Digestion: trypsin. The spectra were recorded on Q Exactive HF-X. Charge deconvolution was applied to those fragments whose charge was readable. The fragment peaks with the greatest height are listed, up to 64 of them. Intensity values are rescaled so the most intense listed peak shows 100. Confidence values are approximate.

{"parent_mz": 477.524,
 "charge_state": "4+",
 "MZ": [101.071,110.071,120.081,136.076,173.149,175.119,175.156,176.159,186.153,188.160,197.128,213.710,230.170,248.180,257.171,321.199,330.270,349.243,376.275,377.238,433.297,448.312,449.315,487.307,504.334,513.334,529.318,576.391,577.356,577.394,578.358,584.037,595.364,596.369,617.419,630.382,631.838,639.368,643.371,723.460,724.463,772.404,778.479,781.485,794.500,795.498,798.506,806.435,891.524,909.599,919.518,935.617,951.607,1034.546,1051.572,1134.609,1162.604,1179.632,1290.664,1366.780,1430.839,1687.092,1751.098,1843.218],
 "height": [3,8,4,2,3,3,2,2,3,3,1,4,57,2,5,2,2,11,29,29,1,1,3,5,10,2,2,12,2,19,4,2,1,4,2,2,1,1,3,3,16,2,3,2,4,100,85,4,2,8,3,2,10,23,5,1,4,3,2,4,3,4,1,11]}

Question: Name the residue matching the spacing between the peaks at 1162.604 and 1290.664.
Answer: The residue matching the gap of 128.060 is glutamine (Q), residue mass 128.059.

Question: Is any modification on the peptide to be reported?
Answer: Yes, the following: a TMT 6/10/11-plex tag on the N-terminus and a TMT 6/10/11-plex tag on K11.

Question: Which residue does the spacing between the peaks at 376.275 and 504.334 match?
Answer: The spacing of 128.059 matches glutamine (Q), whose residue mass is 128.059.

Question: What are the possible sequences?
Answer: (tmt)-RQEYLDQQLQK(tmt) 99%

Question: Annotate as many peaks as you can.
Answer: 376.28 (y1); 504.33 (y2); 617.42 (y3); 643.37 (b3); 806.44 (b4); 919.52 (b5); 1034.55 (b6); 1162.60 (b7); 1290.66 (b8); 487.31 (y2-NH3); 891.52 (a5); 1134.61 (a7); 101.07 (Q immonium); 136.08 (Y immonium); 230.17 (tag ion)

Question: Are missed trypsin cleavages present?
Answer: Missed sites: 1, after R1.

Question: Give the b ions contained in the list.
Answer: b3, b4, b5, b6, b7 and b8.